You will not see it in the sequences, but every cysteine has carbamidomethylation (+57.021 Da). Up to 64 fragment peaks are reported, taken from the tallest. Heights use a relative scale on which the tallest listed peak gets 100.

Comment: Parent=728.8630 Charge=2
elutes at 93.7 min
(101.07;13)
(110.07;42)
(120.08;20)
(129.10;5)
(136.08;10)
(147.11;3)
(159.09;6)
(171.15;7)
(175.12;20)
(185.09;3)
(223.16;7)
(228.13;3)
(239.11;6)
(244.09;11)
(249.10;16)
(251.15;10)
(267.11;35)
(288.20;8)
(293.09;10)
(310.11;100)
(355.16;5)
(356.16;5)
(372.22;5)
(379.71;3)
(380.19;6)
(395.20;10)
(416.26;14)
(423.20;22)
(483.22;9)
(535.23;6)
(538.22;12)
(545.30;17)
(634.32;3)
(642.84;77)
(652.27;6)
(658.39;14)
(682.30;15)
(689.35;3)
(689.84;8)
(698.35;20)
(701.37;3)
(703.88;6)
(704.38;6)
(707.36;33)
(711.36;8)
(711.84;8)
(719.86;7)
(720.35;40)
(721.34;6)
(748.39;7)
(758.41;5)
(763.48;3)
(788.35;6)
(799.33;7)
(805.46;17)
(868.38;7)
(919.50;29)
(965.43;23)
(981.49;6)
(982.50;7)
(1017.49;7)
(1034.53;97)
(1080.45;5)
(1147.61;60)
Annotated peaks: 175.12 = y1 | 288.20 = y2 | 416.26 = y3 | 545.30 = y4 | 658.39 = y5 | 805.46 = y6 | 919.50 = y7 | 1034.53 = y8 | 1147.61 = y9 | 642.84 = y10^2 | 310.11 = b2 | 423.20 = b3 | 538.22 = b4 | 652.27 = b5 | 799.33 = b6 | 1017.49 = y8-NH3 | 634.32 = y10-NH3^2 | 395.20 = a3 | 719.86 = precursor-H2O^2 | 720.35 = precursor-NH3^2 | 223.16 = int HI-CO | 251.15 = int HI | 101.07 = imm. Q | 110.07 = imm. H | 120.08 = imm. F
ID: [Carbamyl]-EHIDNFLEQLR [0.99]
Elemental formula: C63H97N19O21; Calculated monoisotopic mass: 1455.7106 Da; Precursor error: +0.6 ppm; Intensity explained: 66%; Bond coverage: 10 of 10; Protein match: Mis18-binding protein 1 (MIS18BP1, Q6P0N0)
Probable co-eluting peptide: GAQDPTAFSVQDPWFCEAR (3+), giving 535.23 = y4 | 682.30 = y5 | 868.38 = y6 | 965.43 = y7 | 1080.45 = y8

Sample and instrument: Species of origin: Homo sapiens. Recorded for this sample: strain: U2OS; treatment: hydroxyurea; time: 2 h; extract: His10-SUMO-2 conjugate purification (denaturing). The proteins had been digested by trypsin. The fragmentation method was HCD.